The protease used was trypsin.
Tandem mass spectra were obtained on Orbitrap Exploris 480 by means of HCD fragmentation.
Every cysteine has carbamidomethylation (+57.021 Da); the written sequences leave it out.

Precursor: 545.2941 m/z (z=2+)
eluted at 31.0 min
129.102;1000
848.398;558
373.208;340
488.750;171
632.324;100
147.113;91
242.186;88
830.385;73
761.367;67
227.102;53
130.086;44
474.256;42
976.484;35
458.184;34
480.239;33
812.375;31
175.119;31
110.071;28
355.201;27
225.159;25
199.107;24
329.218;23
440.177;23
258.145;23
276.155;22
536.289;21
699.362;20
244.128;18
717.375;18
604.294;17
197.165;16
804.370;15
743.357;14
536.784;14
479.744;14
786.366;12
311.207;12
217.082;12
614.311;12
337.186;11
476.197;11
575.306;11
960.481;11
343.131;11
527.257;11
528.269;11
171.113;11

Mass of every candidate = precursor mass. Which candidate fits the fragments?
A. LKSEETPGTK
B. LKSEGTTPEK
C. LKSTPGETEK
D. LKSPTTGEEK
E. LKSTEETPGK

B, namely LKSEGTTPEK. b and y ion matches: 8 for A, 13 for B, 8 for C, 8 for D and 7 for E.

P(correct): 99%
Fragment matches: y1-H2O (129.102) | y1-NH3 (130.086) | y1 (147.113) | int. TP-CO (171.113) | int. TP (199.107) | int. SE (217.082) | b2-NH3 (225.159) | int. PE (227.102) | b2 (242.186) | b5^2 (258.145) | y2 (276.155) | b3-H2O (311.207) | b3 (329.218) | y3-H2O (355.201) | y3 (373.208) | y4 (474.256) | y9-H2O^2 (479.744) | y9-NH3^2 (480.239) | y9^2 (488.750) | p-H2O^2 (536.289) | p-NH3^2 (536.784) | y5 (575.306) | y6-H2O (614.311) | y6 (632.324) | b7-H2O (699.362) | b7 (717.375) | y7-H2O (743.357) | y7 (761.367) | y8-H2O (830.385) | y8 (848.398)